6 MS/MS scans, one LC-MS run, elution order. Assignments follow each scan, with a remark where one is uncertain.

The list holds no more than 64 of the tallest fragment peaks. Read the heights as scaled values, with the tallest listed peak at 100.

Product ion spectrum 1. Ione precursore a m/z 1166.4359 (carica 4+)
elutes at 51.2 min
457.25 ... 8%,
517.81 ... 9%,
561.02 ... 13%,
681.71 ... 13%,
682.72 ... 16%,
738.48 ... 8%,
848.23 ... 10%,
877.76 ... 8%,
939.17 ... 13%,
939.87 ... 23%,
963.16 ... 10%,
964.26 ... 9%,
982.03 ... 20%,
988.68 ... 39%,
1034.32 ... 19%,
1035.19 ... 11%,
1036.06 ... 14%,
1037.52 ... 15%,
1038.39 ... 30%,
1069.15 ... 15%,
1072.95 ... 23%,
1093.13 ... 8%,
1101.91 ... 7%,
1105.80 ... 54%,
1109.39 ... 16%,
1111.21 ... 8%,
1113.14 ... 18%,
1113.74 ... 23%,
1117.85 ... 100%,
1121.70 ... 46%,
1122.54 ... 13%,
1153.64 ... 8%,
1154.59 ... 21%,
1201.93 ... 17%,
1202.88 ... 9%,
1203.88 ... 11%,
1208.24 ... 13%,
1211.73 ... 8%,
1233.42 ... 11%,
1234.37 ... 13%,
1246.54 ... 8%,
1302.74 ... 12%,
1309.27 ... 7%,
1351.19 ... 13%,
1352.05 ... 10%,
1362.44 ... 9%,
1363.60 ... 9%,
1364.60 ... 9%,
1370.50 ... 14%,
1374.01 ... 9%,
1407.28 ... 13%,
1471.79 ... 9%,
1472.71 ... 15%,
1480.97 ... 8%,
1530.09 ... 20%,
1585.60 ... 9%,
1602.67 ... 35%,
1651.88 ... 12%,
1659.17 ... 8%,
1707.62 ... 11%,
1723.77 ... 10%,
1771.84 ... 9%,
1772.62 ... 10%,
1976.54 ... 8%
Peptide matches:
- (tmt)-QVNYNDAAQEDQDNQS(ph)EYS(ph)VGS(ph)EEEDEDFDERPEGR (prob. 70%)
- (tmt)-QVNYNDAAQEDQDNQS(ph)EY(ph)SVGS(ph)EEEDEDFDERPEGR (prob. 10%)
Too few site-determining ions to place the modification firmly.
Fragment annotation for the leading candidate:
b(2) 457.25
y(9)²⁺ 561.02
y(11)²⁺ 682.72
y(12)-H2O²⁺ 738.48
b(7) 1034.32
b(7) M+1 1035.19
b(8) 1105.80
y(18)²⁺ 1121.70
b(18)²⁺ 1211.73
b(9) 1233.42
y(30)³⁺ 1234.37
y(21)²⁺ 1351.19
b(24)²⁺ 1585.60
b(26)²⁺ 1707.62
b(31)-H3PO4²⁺ 1976.54

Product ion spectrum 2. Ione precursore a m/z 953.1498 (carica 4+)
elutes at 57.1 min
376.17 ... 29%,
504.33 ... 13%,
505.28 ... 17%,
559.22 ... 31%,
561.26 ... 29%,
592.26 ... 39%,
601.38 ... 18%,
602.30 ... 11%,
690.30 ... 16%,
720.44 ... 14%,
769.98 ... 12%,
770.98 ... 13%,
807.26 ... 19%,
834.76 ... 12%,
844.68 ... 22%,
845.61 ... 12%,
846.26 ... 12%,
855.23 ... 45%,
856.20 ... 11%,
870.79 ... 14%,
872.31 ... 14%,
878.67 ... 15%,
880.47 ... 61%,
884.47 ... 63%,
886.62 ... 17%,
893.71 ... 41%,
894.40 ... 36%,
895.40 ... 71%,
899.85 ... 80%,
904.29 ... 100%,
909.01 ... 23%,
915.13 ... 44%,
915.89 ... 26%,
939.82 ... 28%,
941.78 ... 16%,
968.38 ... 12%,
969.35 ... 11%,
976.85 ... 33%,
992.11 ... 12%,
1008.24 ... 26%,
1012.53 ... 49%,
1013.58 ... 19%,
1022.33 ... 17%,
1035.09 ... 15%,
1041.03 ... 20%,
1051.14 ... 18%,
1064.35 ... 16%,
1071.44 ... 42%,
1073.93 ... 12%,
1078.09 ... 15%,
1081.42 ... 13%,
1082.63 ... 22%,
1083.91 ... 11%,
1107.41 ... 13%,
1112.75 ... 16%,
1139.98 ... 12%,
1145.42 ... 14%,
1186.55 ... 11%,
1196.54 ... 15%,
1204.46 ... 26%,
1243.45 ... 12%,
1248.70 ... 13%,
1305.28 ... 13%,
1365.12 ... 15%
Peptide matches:
- (tmt)-LLDESES(ph)AAS(ph)S(ph)RAPS(ph)PPPTASNSSNSQSEK(tmt) (prob. 45%)
- (tmt)-LLDES(ph)ES(ph)AAS(ph)S(ph)RAPSPPPTASNSSNSQSEK(tmt) (prob. 15%)
Too few site-determining ions to place the modification firmly.
Fragment annotation for the leading candidate:
y(1) 376.17
y(2) 505.28
y(3) 592.26
y(4) 720.44
y(5) 807.26
y(15)²⁺ 880.47
b(13)²⁺ or b(14)-H3PO4²⁺ 893.71
y(16)-H3PO4²⁺ 915.13
b(15)-H3PO4²⁺ 976.85
y(7) 1008.24
y(17)²⁺ 1012.53
b(17)-H3PO4²⁺ 1073.93

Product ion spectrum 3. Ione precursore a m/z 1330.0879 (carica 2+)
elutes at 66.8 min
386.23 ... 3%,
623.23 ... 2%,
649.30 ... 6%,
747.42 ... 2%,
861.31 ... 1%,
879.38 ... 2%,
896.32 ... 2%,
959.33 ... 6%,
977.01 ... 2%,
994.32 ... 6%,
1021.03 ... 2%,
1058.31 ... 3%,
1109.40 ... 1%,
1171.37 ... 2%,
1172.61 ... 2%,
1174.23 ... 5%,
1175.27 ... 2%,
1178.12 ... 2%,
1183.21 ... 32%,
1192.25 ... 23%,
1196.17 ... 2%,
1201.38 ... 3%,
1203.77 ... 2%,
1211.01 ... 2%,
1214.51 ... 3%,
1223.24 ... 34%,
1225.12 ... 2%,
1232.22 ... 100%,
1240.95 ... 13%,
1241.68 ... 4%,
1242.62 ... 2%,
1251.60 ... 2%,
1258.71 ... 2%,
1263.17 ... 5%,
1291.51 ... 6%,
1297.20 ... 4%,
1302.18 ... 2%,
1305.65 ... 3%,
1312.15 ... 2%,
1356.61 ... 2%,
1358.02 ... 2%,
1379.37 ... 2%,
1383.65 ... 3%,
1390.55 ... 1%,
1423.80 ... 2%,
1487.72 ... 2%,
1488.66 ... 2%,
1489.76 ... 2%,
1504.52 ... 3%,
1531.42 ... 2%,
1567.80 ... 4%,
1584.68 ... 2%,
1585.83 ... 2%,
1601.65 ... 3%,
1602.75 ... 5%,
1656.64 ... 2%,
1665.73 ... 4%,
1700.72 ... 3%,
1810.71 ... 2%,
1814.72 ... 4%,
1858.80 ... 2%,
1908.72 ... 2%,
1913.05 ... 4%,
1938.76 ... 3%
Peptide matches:
- (tmt)-RPPS(ph)PDVIVLS(ph)DNEQPSS(ph)PR (prob. 80%)
- (tmt)-RPPS(ph)PDVIVLS(ph)DNEQPS(ph)SPR (prob. 20%)
Too few site-determining ions to place the modification firmly.
Fragment annotation for the leading candidate:
b(1) 386.23
y(5) 623.23
b(4)-H3PO4 649.30
y(8)-H3PO4 896.32
b(6) 959.33
y(8) 994.32
y(9) 1109.40
b(9)-H3PO4 1172.61
y(11)-H3PO4 1291.51
b(10) 1383.65
y(12)-H3PO4 1390.55
b(12)-H3PO4 1567.80
y(13) 1601.65
y(14)-H3PO4 1602.75
b(12) 1665.73
y(14) 1700.72
y(16)-H3PO4 1814.72
b(15)-H3PO4 1938.76

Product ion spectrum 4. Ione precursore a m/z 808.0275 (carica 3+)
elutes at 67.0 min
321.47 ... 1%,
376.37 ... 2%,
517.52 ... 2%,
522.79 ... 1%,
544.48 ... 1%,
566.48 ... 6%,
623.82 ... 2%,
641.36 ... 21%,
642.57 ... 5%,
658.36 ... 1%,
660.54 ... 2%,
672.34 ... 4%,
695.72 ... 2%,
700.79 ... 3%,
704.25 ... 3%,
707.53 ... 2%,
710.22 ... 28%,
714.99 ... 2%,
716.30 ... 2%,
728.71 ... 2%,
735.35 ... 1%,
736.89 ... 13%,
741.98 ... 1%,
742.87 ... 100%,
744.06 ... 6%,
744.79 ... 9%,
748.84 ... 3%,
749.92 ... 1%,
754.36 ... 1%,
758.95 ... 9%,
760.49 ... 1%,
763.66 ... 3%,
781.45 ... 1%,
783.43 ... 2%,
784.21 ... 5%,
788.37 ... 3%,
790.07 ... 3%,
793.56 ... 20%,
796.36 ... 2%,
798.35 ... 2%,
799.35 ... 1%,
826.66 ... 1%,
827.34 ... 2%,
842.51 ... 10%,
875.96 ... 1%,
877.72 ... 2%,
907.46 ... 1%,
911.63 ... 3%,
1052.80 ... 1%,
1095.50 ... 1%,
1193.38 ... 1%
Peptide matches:
- (tmt)-VEVDGS(ph)LS(ph)DSHVS(ph)PPAK(tmt) (prob. 90%)
Fragment annotation:
y(8)²⁺ 566.48
y(4) 641.36
b(4) 672.34
y(5)-H3PO4 710.22
y(11)²⁺ 763.66
b(13)-H3PO4²⁺ 842.51
b(7)-H3PO4 911.63

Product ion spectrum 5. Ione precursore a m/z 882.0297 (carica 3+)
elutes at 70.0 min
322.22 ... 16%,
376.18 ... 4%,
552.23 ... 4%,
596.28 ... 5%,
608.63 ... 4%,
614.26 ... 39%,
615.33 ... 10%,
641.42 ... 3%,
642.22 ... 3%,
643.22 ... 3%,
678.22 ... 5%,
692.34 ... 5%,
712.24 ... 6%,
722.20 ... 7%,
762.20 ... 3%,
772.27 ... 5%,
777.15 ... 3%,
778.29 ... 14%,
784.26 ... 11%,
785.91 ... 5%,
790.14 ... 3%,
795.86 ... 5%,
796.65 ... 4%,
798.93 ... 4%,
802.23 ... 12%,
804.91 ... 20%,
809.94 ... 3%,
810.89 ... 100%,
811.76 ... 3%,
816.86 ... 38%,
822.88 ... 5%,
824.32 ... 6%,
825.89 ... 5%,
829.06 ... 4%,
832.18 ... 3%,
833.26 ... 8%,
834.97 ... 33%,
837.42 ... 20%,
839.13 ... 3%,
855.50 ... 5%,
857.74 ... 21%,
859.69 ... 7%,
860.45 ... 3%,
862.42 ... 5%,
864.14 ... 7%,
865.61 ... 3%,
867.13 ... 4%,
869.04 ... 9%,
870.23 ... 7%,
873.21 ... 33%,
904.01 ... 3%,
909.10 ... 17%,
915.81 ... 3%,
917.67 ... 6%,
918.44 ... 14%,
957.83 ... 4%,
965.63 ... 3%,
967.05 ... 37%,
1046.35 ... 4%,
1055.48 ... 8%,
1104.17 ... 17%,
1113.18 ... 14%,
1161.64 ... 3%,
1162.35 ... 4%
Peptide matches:
- (tmt)-LSTT(ph)PS(ph)PTSS(ph)LHEDGVEDFR (prob. 30%)
- (tmt)-LS(ph)TTPS(ph)PTSS(ph)LHEDGVEDFR (prob. 25%)
- (tmt)-LSTT(ph)PSPTS(ph)S(ph)LHEDGVEDFR (prob. 5%)
- (tmt)-LS(ph)TTPSPTS(ph)S(ph)LHEDGVEDFR (prob. 5%)
Too few site-determining ions to place the modification firmly.
Fragment annotation for the leading candidate:
y(2) 322.22
b(4)-H3PO4 614.26
b(4)-H3PO4 M+1 615.33
y(11)²⁺ 692.34
b(4) 712.24
y(14)-H3PO4²⁺ 785.91
y(14)²⁺ 834.97
y(7) 837.42
b(13)-H3PO4²⁺ 855.50
y(15)²⁺ 918.44
y(16)²⁺ 967.05
b(7)-H2O or b(17)-H3PO4²⁺ 1055.48
b(18)-H3PO4²⁺ 1113.18

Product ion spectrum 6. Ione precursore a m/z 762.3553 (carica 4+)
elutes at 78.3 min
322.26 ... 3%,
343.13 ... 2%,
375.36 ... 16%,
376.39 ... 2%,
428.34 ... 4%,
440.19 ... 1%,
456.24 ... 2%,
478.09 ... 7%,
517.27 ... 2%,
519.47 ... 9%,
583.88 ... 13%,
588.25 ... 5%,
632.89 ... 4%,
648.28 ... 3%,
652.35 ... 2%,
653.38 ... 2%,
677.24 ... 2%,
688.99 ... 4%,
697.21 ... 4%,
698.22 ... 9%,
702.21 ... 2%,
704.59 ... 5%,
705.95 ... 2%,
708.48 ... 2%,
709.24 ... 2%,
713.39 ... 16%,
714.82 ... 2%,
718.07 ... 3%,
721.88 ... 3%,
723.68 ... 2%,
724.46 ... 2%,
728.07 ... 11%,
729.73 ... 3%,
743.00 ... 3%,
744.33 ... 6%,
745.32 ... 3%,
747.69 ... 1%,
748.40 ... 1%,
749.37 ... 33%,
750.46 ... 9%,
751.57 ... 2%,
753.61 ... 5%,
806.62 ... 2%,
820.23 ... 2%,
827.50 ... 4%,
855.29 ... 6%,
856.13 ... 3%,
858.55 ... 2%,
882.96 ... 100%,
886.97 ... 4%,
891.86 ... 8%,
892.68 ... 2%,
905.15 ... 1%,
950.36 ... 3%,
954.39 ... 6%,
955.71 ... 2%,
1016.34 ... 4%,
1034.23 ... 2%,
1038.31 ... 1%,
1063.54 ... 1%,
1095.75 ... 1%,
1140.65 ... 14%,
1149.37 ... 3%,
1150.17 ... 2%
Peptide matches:
- (tmt)-GTEAPAVVT(ph)EEEDDDEETAPPVIAPR (prob. 85%)
- (tmt)-GTEAPAVVTEEEDDDEET(ph)APPVIAPR (prob. 5%)
Too few site-determining ions to place the modification firmly.
Fragment annotation for the leading candidate:
y(3) 343.13
y(7)²⁺ 375.36
b(9)-H3PO4²⁺ 519.47
b(10)-H3PO4²⁺ 583.88
b(4) 588.25
y(6) 652.35
y(7) 749.37
y(7) M+1 750.46
b(7) 855.29
b(7) M+1 856.13
y(16)-H2O²⁺ 882.96
y(16)²⁺ 891.86
b(8) 954.39
b(19)-H2O²⁺ 1140.65

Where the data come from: Biological source: Homo sapiens. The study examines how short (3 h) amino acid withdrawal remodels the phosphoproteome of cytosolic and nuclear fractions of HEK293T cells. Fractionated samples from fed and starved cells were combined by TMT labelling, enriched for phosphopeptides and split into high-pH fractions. Conditions of this sample: strain: HEK293T; material: cells; extract: phosphopeptide enrichment (Fe-NTA); fraction: 2. The digesting enzyme was trypsin. Instrument: Orbitrap Fusion Lumos, CID. Fragments were measured at unit resolution, so match them within 0.5 m/z.